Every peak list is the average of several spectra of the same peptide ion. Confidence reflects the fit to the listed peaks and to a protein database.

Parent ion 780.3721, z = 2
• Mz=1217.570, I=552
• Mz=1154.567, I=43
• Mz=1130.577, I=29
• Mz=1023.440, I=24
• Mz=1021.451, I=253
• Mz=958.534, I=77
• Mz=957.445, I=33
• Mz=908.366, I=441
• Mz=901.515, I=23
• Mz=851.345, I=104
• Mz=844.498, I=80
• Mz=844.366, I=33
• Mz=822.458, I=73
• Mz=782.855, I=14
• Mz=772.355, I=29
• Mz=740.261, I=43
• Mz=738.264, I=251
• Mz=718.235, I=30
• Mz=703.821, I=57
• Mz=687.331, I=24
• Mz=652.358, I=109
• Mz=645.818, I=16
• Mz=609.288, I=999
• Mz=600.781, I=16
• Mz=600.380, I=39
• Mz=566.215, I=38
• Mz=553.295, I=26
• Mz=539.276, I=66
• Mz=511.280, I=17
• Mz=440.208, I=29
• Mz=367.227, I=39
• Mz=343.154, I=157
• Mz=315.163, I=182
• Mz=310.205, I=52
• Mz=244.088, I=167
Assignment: DAGVPVIGIGDDM[Oxidation]ER
Reliability: 99%
Next best: none found
PTMs: oxidation on M13; Formula: C64H106N18O25S; Stretches of unproven order: D1-A2, G10-D11, D12-R15
Ion assignments: {"y4": 566.22, "y6": 738.26, "y7": 851.35, "y8": 908.37, "y9": 1021.45, "y11": 1217.57, "y11 2+": 609.29, "y13 2+": 687.33, "b3": 244.09, "b4": 343.15, "b5": 440.21, "b6": 539.28, "b7": 652.36, "b9": 822.46, "y8-CH4SO": 844.37, "y9-CH4SO": 957.45, "y11-NH3 2+": 600.78, "a4": 315.16, "a6": 511.28, "int. PVI": 310.21, "int. PVIG": 367.23}

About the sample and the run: Taxon: Zea mays. Note that fragmentation was by CID.